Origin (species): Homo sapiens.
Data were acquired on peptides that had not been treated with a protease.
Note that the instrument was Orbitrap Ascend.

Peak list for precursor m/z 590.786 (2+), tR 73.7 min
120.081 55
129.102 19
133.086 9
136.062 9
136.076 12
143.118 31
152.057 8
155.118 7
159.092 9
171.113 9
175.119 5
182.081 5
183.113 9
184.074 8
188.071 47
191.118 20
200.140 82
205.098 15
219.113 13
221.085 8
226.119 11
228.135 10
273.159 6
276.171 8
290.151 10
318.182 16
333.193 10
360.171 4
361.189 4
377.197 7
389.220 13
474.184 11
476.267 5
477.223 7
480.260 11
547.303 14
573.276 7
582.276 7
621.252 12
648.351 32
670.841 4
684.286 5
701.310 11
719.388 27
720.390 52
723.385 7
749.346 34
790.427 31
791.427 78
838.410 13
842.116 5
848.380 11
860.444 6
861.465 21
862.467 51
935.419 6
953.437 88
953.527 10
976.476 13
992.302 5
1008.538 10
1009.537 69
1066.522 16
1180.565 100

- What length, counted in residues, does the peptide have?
  Residues: 9.

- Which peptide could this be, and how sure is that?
  NIDDKDFKW
Estimated confidence: 0.99

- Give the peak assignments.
  m/z 120.081: Imm-F
m/z 159.092: Imm-W
m/z 200.140: a2
m/z 205.098: y1
m/z 228.135: b2
m/z 333.193: y2
m/z 474.184: internal DDKD
m/z 477.223: y7^2
m/z 480.260: y3
m/z 582.276: prec-17^2
m/z 684.286: b6-17
m/z 701.310: b6
m/z 723.385: y5
m/z 838.410: y6
m/z 848.380: b7
m/z 935.419: y7-18
m/z 953.437: y7
m/z 976.476: b8
m/z 1066.522: y8
m/z 1180.565: prec

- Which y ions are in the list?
  y1, y2, y3, y5, y6, y7 and y8.

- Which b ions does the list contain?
  b2, b6, b7 and b8.

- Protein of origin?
  Nuclear receptor coactivator 6 (NCOA6, Q14686), residues 55 to 63.